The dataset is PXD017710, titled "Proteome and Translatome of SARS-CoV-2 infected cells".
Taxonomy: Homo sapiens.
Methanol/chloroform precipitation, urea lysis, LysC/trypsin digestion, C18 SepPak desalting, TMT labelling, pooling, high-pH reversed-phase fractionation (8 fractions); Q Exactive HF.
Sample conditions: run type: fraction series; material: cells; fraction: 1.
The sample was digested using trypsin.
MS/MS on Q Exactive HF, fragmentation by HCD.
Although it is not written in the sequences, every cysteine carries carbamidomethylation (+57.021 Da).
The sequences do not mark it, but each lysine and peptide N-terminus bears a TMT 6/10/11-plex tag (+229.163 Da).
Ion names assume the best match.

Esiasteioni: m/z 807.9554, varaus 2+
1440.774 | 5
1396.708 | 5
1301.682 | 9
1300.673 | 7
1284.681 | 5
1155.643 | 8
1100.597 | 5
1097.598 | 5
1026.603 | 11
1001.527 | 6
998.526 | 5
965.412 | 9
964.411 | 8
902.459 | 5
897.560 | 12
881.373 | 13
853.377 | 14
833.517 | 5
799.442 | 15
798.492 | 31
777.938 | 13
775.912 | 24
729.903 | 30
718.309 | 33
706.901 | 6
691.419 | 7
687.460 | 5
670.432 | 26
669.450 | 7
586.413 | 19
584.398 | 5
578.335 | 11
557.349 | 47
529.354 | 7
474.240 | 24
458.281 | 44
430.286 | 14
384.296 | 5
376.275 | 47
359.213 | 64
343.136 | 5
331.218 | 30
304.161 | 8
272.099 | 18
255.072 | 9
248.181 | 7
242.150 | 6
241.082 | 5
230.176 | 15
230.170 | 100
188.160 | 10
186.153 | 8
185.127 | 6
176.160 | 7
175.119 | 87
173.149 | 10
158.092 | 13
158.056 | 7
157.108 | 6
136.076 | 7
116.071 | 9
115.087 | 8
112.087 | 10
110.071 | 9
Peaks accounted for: 175.119 = y(1) | 331.218 = y(2) | 359.213 = b(1) | 458.281 = b(2) | 557.349 = b(3) | 670.432 = b(4) | 798.492 = b(5) | 897.560 = b(6) | 1026.603 = b(7) | 1155.643 = b(8) | 1284.681 = b(9) | 157.108 = y(1)-H2O | 158.092 = y(1)-NH3 | 430.286 = a(2) | 529.354 = a(3) | 799.442 = parent-NH3++ | 242.150 = int(LQ) | 112.087 = imm R-NH3 | 230.170 = whole tag
Top candidate: EVVLQVEEERR (secure)
Precursor mass error: +1.4 ppm; Matched intensity: 53%; Cleavages seen: 10 of 10; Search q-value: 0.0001; Neutral mass: 1613.896 Da; Residues the ladder does not order: none